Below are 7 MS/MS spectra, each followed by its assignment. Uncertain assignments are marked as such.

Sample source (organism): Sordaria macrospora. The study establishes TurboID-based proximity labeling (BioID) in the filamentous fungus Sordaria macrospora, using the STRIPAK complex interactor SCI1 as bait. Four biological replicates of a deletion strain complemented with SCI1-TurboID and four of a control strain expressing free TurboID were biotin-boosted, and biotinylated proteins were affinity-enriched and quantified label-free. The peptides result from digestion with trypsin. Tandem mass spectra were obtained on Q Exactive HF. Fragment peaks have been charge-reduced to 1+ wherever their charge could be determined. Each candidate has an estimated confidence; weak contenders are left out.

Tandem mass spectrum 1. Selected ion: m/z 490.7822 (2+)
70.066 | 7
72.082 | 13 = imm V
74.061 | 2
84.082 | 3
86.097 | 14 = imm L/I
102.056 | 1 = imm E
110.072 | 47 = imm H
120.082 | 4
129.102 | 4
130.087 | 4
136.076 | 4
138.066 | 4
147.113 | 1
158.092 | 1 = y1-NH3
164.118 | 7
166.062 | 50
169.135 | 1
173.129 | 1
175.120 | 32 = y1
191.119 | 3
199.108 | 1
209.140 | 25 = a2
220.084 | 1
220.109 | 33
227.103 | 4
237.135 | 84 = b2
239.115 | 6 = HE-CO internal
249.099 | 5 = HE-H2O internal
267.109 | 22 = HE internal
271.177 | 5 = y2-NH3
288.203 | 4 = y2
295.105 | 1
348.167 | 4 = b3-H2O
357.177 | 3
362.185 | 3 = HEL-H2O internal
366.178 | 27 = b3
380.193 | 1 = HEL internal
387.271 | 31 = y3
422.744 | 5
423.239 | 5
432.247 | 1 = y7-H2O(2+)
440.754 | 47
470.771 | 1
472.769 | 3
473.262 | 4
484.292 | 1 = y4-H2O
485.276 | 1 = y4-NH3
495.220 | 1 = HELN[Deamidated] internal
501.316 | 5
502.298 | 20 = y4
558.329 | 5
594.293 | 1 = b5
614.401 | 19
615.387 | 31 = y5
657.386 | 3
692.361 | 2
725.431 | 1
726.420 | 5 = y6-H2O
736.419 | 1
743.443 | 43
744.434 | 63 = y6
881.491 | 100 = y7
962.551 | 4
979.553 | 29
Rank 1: VHELN[Deamidated]VIR
Posterior probability: 75%
Also possible: VHELNVIR isolated at M+1 (confidence 20%)
Source protein: Biotin carboxylase (SMACR_09567, A0A8S8ZG96)
Observed mass: 979.550 Da

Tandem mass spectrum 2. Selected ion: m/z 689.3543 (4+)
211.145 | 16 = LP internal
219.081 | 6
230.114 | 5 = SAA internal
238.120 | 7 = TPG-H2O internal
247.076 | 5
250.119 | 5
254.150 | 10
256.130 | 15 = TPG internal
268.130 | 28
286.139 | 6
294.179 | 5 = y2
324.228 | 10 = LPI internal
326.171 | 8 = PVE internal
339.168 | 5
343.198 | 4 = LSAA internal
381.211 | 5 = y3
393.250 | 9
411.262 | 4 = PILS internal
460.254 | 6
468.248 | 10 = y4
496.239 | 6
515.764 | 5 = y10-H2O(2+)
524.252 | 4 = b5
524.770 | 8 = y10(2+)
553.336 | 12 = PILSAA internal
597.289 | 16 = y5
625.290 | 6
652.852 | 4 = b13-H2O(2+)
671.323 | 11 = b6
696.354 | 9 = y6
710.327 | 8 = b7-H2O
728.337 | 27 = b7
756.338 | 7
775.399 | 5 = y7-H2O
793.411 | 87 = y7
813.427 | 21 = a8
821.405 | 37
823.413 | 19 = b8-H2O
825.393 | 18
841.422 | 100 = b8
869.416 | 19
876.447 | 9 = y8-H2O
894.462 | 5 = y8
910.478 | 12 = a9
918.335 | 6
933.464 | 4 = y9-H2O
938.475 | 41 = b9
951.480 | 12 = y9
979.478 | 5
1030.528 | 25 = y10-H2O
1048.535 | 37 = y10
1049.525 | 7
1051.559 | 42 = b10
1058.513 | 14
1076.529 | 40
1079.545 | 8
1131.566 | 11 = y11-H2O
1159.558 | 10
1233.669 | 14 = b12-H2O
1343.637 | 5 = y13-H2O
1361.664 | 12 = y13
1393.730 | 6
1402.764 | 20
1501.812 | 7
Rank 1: LGHSEFGLPILSAAPS[Formyl]TPGTPVESSFK
Posterior probability: 60%
Also possible: LGHSEFGLPILSAAPST[Formyl]PGTPVESSFK (confidence 25%)
Source protein: Biotin carboxylase (SMACR_09567, A0A8S8ZG96)
Observed mass: 2753.388 Da

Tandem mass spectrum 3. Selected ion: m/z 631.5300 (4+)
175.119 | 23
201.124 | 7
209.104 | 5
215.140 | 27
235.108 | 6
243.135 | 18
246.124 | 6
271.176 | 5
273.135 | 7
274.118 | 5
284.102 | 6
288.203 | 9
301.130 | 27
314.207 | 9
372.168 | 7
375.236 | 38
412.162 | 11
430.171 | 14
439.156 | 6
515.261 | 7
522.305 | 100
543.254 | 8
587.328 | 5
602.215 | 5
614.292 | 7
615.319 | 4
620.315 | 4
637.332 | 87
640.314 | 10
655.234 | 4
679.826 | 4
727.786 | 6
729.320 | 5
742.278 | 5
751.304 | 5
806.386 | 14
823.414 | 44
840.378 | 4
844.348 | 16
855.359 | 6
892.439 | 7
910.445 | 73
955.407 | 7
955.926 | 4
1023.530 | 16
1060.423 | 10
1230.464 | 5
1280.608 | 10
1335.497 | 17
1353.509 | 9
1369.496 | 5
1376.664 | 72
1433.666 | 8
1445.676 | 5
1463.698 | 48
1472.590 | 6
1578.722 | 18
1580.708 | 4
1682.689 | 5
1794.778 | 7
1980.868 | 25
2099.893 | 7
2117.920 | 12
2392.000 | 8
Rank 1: not identified
Observed mass: 2522.091 Da

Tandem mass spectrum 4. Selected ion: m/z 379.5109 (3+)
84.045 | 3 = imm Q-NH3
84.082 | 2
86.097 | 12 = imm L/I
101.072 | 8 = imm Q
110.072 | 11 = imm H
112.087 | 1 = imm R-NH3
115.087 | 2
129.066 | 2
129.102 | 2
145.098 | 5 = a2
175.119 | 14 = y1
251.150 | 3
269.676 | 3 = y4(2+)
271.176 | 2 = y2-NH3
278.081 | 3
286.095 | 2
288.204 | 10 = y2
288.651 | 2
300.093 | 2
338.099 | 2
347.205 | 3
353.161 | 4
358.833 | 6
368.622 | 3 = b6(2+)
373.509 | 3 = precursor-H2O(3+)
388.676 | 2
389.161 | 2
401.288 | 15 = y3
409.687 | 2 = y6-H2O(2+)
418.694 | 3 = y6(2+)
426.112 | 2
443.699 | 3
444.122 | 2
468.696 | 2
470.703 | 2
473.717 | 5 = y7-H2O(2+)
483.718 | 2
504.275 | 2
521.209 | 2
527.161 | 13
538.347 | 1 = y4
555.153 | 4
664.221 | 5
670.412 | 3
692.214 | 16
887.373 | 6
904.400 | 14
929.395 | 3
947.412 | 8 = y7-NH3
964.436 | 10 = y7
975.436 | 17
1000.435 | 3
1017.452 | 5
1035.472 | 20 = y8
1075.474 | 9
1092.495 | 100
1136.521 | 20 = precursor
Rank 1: TAQMEHILR + a calcium ion in place of two protons (+37.947 Da) (site open)
Posterior probability: 90%
Source protein: Biotin carboxylase (SMACR_09567, A0A8S8ZG96)
Observed mass: 1135.511 Da

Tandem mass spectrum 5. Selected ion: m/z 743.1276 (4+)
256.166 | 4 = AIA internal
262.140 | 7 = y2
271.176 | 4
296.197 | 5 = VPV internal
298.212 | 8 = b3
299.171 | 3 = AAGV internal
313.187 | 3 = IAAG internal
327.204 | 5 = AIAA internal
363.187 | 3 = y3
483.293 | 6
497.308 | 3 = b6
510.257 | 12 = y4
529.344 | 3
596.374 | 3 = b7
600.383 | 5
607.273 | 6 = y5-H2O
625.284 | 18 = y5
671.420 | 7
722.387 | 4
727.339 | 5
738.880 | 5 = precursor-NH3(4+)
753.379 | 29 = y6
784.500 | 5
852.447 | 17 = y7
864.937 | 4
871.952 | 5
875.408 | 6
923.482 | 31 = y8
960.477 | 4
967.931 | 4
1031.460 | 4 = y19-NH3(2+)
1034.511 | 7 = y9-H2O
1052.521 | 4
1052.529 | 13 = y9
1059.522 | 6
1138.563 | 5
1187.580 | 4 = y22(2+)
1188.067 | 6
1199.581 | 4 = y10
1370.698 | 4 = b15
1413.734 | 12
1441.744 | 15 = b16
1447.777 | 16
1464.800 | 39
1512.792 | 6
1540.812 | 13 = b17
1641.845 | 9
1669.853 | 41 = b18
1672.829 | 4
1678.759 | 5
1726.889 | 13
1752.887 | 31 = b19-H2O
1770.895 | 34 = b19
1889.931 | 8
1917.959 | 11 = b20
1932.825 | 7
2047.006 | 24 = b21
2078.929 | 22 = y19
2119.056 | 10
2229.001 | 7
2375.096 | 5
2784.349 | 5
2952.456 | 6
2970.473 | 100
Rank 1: LAIAAGVPVVPGTEGAVETFEAVKDFTDK with a potassium ion in place of a proton (+37.956 Da) (unlocalised)
Posterior probability: 90%
Source protein: Pyruvate carboxylase (SMACR_05967, A0A8S8ZUM7)
Observed mass: 2968.481 Da

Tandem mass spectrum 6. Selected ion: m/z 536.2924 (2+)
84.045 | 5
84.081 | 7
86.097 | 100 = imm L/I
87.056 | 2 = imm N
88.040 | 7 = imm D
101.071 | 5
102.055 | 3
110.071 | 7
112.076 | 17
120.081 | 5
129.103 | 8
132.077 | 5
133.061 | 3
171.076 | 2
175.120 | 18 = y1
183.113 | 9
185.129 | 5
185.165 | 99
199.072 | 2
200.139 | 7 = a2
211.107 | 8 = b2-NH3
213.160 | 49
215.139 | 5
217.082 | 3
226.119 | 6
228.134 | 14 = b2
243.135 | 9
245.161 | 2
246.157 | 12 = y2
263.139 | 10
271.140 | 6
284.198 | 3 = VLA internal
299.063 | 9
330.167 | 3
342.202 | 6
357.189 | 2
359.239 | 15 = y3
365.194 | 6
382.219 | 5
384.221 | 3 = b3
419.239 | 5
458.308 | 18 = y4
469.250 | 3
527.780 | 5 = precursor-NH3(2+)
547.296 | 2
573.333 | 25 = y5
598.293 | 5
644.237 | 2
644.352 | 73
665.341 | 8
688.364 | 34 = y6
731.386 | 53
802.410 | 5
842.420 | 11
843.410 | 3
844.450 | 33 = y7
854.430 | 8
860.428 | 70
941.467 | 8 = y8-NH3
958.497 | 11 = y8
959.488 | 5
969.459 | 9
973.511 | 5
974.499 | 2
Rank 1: LNK[Formyl]DDVLAR
Posterior probability: 90%
Calculated mass: 1070.5720 Da
Source protein: Pyruvate carboxylase (SMACR_05967, A0A8S8ZUM7)
Observed mass: 1070.570 Da

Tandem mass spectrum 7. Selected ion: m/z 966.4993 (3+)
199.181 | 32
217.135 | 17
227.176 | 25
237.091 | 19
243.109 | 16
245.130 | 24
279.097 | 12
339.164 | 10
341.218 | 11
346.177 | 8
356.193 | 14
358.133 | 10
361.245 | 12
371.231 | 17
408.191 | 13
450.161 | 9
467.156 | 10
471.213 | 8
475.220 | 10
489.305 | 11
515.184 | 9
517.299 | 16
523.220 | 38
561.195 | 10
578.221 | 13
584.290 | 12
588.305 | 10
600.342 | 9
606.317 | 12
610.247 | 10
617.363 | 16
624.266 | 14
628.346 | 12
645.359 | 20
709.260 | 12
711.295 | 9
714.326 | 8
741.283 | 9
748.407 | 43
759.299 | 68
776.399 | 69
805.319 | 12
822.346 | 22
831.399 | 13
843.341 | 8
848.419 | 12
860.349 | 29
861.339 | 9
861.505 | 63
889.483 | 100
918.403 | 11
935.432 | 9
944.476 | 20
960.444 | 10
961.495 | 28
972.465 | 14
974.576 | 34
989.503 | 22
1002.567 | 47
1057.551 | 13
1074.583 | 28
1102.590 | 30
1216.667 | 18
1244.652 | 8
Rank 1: unassigned
Observed mass: 2896.476 Da